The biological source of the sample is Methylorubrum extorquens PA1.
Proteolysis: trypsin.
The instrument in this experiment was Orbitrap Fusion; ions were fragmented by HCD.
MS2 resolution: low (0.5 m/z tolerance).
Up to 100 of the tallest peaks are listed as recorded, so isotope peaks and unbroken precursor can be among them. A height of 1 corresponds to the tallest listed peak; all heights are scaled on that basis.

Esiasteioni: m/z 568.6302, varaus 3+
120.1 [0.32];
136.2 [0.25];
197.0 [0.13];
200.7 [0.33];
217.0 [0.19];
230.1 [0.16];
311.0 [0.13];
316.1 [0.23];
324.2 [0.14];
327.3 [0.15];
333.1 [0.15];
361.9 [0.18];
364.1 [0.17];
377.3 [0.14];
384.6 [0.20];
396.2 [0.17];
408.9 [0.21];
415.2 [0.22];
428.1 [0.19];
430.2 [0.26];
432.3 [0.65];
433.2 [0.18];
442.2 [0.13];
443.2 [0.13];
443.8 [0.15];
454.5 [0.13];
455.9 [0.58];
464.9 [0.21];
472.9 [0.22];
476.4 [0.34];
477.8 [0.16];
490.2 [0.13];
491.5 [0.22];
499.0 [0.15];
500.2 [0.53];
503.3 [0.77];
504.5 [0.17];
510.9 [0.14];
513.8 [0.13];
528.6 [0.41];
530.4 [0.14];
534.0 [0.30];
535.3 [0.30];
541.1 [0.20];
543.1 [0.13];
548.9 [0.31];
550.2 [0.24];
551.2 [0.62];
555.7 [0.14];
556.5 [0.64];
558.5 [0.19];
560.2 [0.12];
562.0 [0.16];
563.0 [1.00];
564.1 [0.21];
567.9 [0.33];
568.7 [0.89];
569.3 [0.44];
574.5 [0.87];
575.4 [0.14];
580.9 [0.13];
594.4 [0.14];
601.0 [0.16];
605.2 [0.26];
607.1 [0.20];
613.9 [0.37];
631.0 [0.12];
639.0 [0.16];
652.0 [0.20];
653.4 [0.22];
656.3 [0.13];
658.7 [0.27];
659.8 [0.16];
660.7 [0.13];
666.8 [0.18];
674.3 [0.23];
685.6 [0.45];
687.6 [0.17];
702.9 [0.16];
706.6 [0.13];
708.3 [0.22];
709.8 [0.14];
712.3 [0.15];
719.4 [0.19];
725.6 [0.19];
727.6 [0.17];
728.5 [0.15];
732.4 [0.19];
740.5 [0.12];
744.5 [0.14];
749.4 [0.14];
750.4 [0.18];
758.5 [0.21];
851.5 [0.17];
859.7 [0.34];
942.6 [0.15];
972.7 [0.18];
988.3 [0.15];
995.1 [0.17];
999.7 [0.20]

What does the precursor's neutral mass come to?
1702.869 Da, obtained as 3 × (m/z − 1.00728).

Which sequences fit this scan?
  MDQTQQLTALAAVSAR (prob. 99%)

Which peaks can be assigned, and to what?
333.1 [y3], 432.3 [y4], 433.2 [y4 13C], 476.4 [b4], 503.3 [y5], 504.5 [y5 13C], 551.2 [y11²⁺], 563.0 [precursor-H2O³⁺], 574.5 [y6], 575.4 [y6 13C], 687.6 [y7], 732.4 [b6], 758.5 [y8], 859.7 [y9], 972.7 [y10]